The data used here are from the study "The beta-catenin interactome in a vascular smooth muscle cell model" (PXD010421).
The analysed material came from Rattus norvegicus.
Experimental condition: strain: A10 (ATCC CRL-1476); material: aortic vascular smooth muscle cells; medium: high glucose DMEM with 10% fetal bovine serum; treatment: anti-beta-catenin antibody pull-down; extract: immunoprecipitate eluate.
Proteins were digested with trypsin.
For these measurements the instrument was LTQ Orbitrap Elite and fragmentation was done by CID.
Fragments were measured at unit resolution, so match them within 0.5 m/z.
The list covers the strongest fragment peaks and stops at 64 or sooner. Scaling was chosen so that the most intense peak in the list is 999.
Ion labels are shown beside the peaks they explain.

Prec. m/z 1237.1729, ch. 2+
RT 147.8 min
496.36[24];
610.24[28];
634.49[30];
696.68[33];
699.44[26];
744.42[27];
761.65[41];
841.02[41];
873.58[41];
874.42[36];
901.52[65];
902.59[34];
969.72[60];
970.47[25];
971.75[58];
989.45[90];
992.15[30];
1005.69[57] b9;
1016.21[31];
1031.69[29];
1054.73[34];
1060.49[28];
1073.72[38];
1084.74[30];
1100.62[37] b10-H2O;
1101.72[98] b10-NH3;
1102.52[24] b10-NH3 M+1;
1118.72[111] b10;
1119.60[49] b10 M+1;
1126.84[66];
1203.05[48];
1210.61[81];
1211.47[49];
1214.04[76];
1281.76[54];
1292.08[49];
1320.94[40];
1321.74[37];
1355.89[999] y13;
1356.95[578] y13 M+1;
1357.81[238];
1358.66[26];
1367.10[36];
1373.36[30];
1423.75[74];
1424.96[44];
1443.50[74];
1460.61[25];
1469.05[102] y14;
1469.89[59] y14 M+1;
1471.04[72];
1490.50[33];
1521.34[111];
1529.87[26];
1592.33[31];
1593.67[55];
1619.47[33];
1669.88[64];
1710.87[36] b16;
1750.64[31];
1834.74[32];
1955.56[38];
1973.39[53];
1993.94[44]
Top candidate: ESLQM(ox)SLSLLPPDALVGLITFGR [60%]